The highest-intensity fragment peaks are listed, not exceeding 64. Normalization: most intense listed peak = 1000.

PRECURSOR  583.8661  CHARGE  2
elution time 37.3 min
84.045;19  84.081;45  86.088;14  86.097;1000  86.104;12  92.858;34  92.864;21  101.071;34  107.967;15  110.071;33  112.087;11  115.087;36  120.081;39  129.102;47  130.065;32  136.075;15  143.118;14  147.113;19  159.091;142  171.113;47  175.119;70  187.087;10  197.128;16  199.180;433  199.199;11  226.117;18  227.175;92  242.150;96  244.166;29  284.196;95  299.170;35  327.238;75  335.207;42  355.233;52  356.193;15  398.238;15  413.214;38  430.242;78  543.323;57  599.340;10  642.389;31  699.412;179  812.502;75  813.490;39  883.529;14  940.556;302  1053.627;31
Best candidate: IIGALGVIGPTR (99%)
Chemical formula: C53H95N15O14 | Calculated mass: 1165.7183 Da | Intensity explained: 79% | Bond coverage: 8 of 11 | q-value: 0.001 | Neutral mass: 1165.718 Da
Peak labels:
* 86.097 = L/I immonium
* 199.180 = a2
* 940.556 = y10
* 699.412 = y7
* 242.150 = internal-IGA
* 284.196 = b3
* 227.175 = b2
* 430.242 = y4
* 812.502 = y8
* 327.238 = a4
* 175.119 = y1
* 543.323 = y5
* 355.233 = b4
* 171.113 = internal-IG
* 413.214 = y4-NH3
* 299.170 = internal-GALG
* 642.389 = y6
* 398.238 = y8-NH3++
* 356.193 = y3-NH3
* 883.529 = y9
* 143.118 = internal-IG-CO
* 112.087 = R-NH3 immonium

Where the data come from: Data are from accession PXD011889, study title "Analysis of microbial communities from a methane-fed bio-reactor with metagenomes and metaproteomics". Urea lysis with sonication, reduction/alkylation, two-step trypsin digestion, high-pH reverse-phase fractionation pooled into four fractions; nanoLC (EASY-nLC 1000) C18 gradient, NSI, Q Exactive Plus data-dependent MS/MS (top 20). Recorded for this sample: organism: bioreactor microbial community (Methylocystis, Pseudoxanthomonas, Meiothermus); treatment: methane with selenate as electron acceptor. Proteolysis was carried out with trypsin. MS instrument: Q Exactive Plus | fragmentation: HCD.